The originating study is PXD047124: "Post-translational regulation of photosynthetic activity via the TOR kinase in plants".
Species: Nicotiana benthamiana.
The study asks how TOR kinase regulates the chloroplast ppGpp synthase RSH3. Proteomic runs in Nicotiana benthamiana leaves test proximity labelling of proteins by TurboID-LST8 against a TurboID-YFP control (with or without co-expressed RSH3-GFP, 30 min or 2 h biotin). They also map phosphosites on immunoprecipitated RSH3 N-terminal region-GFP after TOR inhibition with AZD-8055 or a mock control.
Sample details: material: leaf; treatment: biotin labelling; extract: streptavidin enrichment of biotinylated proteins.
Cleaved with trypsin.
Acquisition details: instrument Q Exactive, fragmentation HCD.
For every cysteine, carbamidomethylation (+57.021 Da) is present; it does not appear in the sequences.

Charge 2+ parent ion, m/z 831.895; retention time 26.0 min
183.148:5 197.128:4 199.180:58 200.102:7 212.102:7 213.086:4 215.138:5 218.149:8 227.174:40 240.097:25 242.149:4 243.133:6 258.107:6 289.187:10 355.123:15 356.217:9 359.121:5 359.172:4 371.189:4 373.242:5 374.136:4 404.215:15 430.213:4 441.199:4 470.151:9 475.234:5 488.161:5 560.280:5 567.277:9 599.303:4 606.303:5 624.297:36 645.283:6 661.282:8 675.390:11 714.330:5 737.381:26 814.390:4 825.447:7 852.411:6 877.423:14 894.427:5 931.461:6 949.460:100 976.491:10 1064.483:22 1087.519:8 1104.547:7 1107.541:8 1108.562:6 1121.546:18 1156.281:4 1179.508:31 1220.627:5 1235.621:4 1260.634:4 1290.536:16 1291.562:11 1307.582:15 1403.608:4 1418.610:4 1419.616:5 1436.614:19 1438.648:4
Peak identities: 218.15 [y2] | 289.19 [y3] | 404.22 [y4] | 567.28 [y5] | 624.30 [y6] | 737.38 [y7] | 852.41 [y8] | 949.46 [y9] | 475.23 [y9^2] | 1064.48 [y10] | 1179.51 [y11] | 1307.58 [y12] | 1436.61 [y13] | 227.17 [b2] | 356.22 [b3] | 599.30 [b5] | 714.33 [b6] | 1290.54 [y12-17] | 645.28 [y12-18^2] | 1418.61 [y13-18] | 199.18 [a2] | 213.09 [internal DP] | 215.14 [internal LE-28] | 240.10 [internal EQ-18] | 243.13 [internal LE] | 258.11 [internal EQ] | 359.12 [internal QDD] | 371.19 [internal LEQ] | 441.20 [internal DPDL] | 488.16 [internal EQDD] | 661.28 [internal PDLGYD] | 1419.62 [y13-18 iso1]
Candidate sequences:
  LLEQDDPDLGYDAAK	0.99
Mods: none; Molecular formula: C72H111N17O28; Monoisotopic mass: 1661.7784 Da; Explained intensity: 71%; Bonds covered: 12 of 14; Measured neutral mass: 1661.775 Da; Residues the ladder does not order: A14-K15
Probably mixed in: TSLTGVQVGVDVSGSEK, 2+, precursor 831.93. Ions: 877.42 [y9] | 976.49 [y10] | 1104.55 [y11] | 1260.63 [y13]